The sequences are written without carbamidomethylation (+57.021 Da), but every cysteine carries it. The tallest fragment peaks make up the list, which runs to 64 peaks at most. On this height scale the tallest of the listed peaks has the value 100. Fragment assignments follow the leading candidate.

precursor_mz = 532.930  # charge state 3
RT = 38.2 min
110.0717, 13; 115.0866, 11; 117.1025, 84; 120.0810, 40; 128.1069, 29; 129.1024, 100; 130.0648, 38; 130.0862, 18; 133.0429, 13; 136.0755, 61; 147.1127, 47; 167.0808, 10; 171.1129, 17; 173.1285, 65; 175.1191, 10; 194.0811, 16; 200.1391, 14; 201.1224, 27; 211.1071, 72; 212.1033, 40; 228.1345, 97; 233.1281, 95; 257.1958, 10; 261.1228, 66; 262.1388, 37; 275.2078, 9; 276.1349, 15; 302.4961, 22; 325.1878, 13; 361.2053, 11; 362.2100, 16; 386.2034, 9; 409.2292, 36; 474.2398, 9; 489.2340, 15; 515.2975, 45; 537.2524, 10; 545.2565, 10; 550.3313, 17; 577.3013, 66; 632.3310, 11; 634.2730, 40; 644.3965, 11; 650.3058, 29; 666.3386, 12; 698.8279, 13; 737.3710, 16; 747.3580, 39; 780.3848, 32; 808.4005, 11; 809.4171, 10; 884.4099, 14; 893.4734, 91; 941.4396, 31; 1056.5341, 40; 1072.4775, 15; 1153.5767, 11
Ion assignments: {"y1 +R": 175.12, "y4 +GNQ": 474.24, "y5 +C": 634.27, "y6 +L": 747.36, "y7 +H": 884.41, "y8 +G": 941.44, "y9 +M": 1072.48, "y11++ +NL": 650.31, "y12++ +P": 698.83, "b2 +VT": 201.12, "a2": 173.13, "imm(H)": 110.07, "imm(C(cam))": 133.04}
Candidate peptides: {"VTPNLMGHLCGNQR": "99%"}
Mods: only the fixed ones
Formula: C65H109N23O20S2
Calculated monoisotopic mass: 1595.7661 Da
Backbone bonds with an ion: 9 of 13
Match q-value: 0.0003
Organism: Homo sapiens
Observed mass: 1595.768 Da

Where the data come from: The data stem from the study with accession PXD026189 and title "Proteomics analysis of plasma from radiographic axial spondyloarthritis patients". The analysed material came from Homo sapiens. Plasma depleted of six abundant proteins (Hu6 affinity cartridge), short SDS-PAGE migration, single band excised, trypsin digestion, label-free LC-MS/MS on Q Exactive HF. Experimental condition: material: depleted plasma; treatment: adalimumab; clinical group: axial spondyloarthritis, responder. The peptides result from digestion with trypsin. The spectra were recorded on Q Exactive HF.